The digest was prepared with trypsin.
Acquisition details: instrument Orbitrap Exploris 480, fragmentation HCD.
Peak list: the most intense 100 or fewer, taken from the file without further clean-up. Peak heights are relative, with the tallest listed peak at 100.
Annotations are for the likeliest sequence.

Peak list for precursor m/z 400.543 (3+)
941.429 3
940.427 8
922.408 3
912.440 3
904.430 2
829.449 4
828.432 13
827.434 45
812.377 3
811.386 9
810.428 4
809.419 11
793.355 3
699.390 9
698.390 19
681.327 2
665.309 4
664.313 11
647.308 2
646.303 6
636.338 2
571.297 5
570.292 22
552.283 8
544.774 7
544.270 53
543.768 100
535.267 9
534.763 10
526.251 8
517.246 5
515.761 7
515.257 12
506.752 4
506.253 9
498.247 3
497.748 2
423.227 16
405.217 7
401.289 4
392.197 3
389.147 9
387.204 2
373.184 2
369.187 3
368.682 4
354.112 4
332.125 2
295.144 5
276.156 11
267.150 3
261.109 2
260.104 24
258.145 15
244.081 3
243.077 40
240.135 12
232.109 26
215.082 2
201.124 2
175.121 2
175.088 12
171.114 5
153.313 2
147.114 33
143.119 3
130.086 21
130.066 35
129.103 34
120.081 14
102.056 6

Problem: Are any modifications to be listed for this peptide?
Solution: Yes. What should be reported: oxidation on W3.

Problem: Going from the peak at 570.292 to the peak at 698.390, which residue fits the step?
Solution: With a residue mass of 128.095, lysine (K) matches the gap of 128.098.

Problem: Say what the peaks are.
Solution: [(147.114, "y1"), (276.156, "y2"), (423.227, "y3"), (570.292, "y4"), (698.390, "y5"), (827.434, "y6"), (515.257, "y7++"), (543.768, "y8++"), (171.114, "b2"), (373.184, "b3"), (129.103, "y1-H2O"), (130.086, "y1-NH3"), (258.145, "y2-H2O"), (405.217, "y3-H2O"), (552.283, "y4-H2O"), (809.419, "y6-H2O"), (506.253, "y7-H2O++"), (534.763, "y8-H2O++"), (143.119, "a2"), (232.109, "int. GW(ox)-CO"), (260.104, "int. GW(ox)"), (267.150, "int. FF-CO"), (295.144, "int. FF"), (332.125, "int. W(ox)E"), (389.147, "int. GW(ox)E"), (517.246, "int. GW(ox)EK"), (102.056, "E immonium"), (120.081, "F immonium"), (261.109, "int. GW(ox) iso1"), (506.752, "y7-H2O++ iso1"), (515.761, "y7++ iso1"), (535.267, "y8-H2O++ iso1"), (544.270, "y8++ iso1"), (544.774, "y8++ iso2"), (571.297, "y4 iso1"), (699.390, "y5 iso1"), (810.428, "y6-H2O iso1"), (828.432, "y6 iso1")]

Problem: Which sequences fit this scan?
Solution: IGW(ox)EKFFEK
Reliability: 0.90

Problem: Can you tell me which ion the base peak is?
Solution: Peak at m/z 543.768, assigned y8++: the last 8 residues (GWEKFFEK), charge 2+.

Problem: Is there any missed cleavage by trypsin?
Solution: The peptide has 1, after K5.